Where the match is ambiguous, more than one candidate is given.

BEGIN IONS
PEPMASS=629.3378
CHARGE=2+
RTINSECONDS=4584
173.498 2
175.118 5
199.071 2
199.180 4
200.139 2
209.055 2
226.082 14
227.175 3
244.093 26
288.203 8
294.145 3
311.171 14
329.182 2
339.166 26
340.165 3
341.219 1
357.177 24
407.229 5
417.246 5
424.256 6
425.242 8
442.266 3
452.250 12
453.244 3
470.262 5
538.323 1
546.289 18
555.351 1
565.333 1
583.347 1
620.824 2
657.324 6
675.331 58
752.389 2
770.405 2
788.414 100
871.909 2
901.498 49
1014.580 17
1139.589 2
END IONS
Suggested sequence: ENLLLEEELR (0.99)
Modified residues: none
Elemental formula: C54H92N14O20
Precursor mass error: -0.1 ppm
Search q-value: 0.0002
Neutral mass: 1256.661 Da
Order not shown by the fragments: E1-N2
Peak labels:
y6	788.414
y5	675.331
y7	901.498
b2	244.093
b3-H2O	339.166
b3	357.177
y4	546.289
y8	1014.580
b2-H2O	226.082
b4-H2O	452.250
y2	288.203
y5-H2O	657.324
y3	417.246
y1	175.118
b4	470.262
int(LL-CO)	199.180
int(LL)	227.175
a4	442.266
a3	329.182
parent-NH3 2+	620.824
y6-H2O	770.405
b5-H2O	565.333
int(NLL)	341.219
b5	583.347
a5	555.351

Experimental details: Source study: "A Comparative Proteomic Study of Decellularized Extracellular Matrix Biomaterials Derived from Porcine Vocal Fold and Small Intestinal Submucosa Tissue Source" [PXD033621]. Sample source (organism): Sus scrofa. Conditions of this sample: material: small intestinal submucosa; treatment: decellularized (commercial). Peptides were produced with trypsin as the protease. Spectra from Orbitrap Fusion.